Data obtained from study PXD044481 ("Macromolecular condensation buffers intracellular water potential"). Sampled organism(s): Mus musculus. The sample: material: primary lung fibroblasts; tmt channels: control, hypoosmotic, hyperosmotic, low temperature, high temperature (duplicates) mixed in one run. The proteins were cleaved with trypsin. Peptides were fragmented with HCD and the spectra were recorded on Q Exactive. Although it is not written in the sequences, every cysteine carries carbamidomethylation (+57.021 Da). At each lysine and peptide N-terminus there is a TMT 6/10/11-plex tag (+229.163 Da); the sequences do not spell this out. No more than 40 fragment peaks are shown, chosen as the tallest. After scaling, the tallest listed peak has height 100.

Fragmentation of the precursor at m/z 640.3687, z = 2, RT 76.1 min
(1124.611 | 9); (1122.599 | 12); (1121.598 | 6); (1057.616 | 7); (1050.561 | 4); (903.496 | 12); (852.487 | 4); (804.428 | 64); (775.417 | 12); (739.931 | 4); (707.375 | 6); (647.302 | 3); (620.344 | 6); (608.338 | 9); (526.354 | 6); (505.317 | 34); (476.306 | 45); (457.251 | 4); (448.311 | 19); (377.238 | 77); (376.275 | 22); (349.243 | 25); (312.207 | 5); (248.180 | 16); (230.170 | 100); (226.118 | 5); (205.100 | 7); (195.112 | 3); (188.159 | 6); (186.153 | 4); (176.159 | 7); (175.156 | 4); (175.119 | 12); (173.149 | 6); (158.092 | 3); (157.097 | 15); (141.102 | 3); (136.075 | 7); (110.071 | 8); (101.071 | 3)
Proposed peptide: FVPSDEK (confidence 99%)
Calculated monoisotopic mass: 1278.7225 Da
Explained intensity: 70%
Bond coverage: 6 of 6
Organism: Mus musculus
Neutral mass: 1278.723 Da
Peak assignments: 376.275 -> y1, 505.317 -> y2, 620.344 -> y3, 707.375 -> y4, 804.428 -> y5, 903.496 -> y6, 377.238 -> b1, 476.306 -> b2, 775.417 -> b5, 349.243 -> a1, 448.311 -> a2, 230.170 -> intact tag